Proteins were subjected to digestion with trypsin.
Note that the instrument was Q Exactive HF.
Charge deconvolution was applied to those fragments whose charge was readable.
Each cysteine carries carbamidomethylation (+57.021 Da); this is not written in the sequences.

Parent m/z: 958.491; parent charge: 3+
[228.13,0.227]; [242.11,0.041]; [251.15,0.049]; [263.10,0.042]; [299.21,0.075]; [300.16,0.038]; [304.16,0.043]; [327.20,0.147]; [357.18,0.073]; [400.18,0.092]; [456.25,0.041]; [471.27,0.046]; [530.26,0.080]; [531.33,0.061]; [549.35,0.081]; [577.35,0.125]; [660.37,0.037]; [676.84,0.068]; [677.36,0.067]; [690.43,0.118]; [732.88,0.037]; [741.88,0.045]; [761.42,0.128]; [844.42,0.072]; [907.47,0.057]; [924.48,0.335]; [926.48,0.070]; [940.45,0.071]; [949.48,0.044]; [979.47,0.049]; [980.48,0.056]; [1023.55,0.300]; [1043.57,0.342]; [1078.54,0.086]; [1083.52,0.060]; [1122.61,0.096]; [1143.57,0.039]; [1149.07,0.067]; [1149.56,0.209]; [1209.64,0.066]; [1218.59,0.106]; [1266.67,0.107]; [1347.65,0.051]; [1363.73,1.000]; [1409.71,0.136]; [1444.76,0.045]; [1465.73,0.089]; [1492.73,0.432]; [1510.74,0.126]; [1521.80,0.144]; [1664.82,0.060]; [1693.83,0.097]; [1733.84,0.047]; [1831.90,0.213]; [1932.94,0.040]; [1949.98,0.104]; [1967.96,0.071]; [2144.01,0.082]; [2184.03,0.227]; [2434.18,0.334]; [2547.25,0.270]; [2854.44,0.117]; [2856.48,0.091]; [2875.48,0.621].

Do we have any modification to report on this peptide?
The answer is no.

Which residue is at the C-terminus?
R = arginine.

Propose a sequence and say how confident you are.
GGLVLHLSEHHGDGTPGSVVYTELSGVR
Reliability: very high, 99%
Runners-up: none found

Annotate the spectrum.
228.13 = b3, 242.11 = int(PGS), 251.15 = int(LH), 299.21 = a4, 327.20 = b4, 531.33 = y5, 549.35 = a6, 577.35 = b6, 660.37 = y6, 676.84 = b13(2+), 690.43 = b7, 761.42 = y7, 907.47 = y8-NH3, 924.48 = y8, 1023.55 = y9, 1043.57 = b10, 1083.52 = y21-H2O(2+), 1122.61 = y10, 1149.07 = y22(2+), 1209.64 = y11, 1266.67 = y12, 1363.73 = y13, 1409.71 = b14, 1492.73 = b15-H2O, 1510.74 = b15, 1521.80 = y15, 1664.82 = b17, 1693.83 = y17, 1733.84 = b18-H2O, 1949.98 = b20, 1967.96 = y19, 2184.03 = y21, 2434.18 = y23, 2547.25 = y24

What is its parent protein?
Bleomycin resistance protein (SRIMR7_07090, A0ABY3YVY0), residues 52 to 79.

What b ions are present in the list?
b3, b4, b6, b7, b10, b13, b14, b15, b17 and b20.

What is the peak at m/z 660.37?
Assignment for m/z 660.37: y6, i.e. the last 6 residues (ELSGVR), charge 1+.

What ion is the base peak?
The peak at m/z 1363.73 belongs to y13, i.e. the last 13 residues (PGSVVYTELSGVR), charge 1+.